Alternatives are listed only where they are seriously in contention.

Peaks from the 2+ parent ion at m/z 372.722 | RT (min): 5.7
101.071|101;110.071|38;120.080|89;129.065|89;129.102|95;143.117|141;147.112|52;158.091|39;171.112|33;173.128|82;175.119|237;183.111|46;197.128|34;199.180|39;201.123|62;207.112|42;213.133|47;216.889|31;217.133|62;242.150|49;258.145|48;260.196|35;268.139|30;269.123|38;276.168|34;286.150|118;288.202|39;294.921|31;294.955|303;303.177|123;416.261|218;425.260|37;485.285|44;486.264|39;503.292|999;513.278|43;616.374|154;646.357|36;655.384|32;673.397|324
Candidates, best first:
1. AGLSLQR - firm, 99%
Bonds covered: 6 of 6; Residues the ladder does not order: none
Peak identities: {"175.119": "y1", "303.177": "y2", "416.261": "y3", "503.292": "y4", "616.374": "y5", "673.397": "y6", "129.065": "b2", "242.150": "b3", "158.091": "y1-NH3", "286.150": "y2-NH3", "485.285": "y4-H2O", "486.264": "y4-NH3", "655.384": "y6-H2O", "101.071": "a2", "143.117": "internal GL-CO", "171.112": "internal GL", "173.128": "internal LS-CO", "183.111": "internal LS-H2O", "201.123": "internal LS", "258.145": "internal GLS"}

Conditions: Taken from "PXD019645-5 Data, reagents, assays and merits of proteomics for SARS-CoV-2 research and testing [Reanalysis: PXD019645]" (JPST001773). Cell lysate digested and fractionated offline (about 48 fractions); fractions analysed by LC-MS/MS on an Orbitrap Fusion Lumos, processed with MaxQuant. Enzymatic digestion was performed using trypsin. Instrument: Orbitrap Fusion Lumos.